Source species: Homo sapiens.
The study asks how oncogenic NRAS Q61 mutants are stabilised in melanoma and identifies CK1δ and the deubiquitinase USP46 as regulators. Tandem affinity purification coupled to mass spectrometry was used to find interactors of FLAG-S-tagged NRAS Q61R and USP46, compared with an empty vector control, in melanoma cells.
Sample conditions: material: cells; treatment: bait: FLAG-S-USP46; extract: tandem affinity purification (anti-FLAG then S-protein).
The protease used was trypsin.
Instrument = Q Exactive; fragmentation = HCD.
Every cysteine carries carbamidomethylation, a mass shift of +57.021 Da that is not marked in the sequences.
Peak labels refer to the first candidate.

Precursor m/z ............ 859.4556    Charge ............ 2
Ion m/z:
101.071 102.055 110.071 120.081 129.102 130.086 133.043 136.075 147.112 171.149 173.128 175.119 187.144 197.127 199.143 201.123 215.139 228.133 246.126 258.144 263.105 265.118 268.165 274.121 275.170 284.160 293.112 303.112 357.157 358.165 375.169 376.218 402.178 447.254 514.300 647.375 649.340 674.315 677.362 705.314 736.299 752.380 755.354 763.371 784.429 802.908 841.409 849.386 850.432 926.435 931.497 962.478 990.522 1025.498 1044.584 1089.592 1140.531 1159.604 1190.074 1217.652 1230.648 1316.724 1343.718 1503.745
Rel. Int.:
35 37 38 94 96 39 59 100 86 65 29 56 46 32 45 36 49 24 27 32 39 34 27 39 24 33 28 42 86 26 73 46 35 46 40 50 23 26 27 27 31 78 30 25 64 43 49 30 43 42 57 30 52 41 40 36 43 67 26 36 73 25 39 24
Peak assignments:
ion	m/z
y1 +K	147.11
y2 +Q	275.17
y3 +T	376.22
y4 +A	447.25
y6 +SI	647.38
y7 +H	784.43
y8 +F	931.50
y9 +L	1044.58
y10 +D	1159.60
y11 +A	1230.65
y12 +L	1343.72
y13 +C	1503.75
y13++	752.38
y14++ +T	802.91
b2 +LT	215.14
b3 +C	375.17
b6 +LAD	674.32
y1-H2O	129.10
y1-NH3	130.09
y2-NH3	258.14
b2-H2O	197.13
b3-H2O	357.16
b10-H2O	1140.53
a2	187.14
precursor-H2O++	850.43
internal SI-CO	173.13
internal SI	201.12
internal CL-CO	246.13
internal CL	274.12
imm Q	101.07
imm H	110.07
imm F	120.08
imm C(cam)	133.04
Candidate peptides: {"LTCLADLFHSIATQK": "secure"}
PTMs: only the fixed ones
Formula: C76H124N20O23S
Calculated mass: 1716.8869 Da
Mass error: +5.7 ppm
Matched intensity: 59%
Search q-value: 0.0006
Specificity: one end was not made by the enzyme
Order taken from the database: S10-I11